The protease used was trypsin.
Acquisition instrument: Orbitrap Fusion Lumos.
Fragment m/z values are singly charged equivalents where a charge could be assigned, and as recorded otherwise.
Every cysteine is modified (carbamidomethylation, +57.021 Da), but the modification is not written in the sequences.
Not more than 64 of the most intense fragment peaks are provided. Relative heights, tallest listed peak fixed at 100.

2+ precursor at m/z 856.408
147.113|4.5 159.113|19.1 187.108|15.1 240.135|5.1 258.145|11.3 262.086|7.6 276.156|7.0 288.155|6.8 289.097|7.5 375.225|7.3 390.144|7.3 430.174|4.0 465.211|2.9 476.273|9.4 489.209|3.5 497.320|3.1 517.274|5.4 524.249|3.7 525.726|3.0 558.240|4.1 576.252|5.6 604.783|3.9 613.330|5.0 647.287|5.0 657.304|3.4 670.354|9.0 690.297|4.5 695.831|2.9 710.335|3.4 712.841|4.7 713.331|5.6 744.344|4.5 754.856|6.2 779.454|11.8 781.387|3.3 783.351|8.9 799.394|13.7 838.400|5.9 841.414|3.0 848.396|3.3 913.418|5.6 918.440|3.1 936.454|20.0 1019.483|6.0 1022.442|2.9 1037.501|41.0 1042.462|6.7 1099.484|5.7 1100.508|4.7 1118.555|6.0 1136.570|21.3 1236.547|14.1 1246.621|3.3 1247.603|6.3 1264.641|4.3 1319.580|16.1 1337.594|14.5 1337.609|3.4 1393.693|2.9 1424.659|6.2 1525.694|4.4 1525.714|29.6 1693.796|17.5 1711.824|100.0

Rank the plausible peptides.
  SVTCQVTHEGHTVEK - confident

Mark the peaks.
147.11: y1, 159.11: a2, 187.11: b2, 258.15: y2-H2O, 262.09: int. TC, 276.16: y2, 288.16: b3, 289.10: int. CQ, 375.23: y3, 390.14: int. TCQ, 430.17: b4-H2O, 476.27: y4, 558.24: b5-H2O, 613.33: y5, 657.30: b6-H2O, 670.35: y6, 712.84: y12^2, 781.39: y7-H2O, 783.35: b14^2, 799.39: y7, 913.42: b8, 918.44: y8-H2O, 936.45: y8, 1019.48: y9-H2O, 1037.50: y9, 1042.46: b9, 1099.48: b10, 1118.56: y10-H2O, 1136.57: y10, 1236.55: b11, 1246.62: y11-H2O, 1247.60: y11-NH3, 1264.64: y11, 1319.58: b12-H2O, 1337.59: b12, 1424.66: y12, 1525.71: y13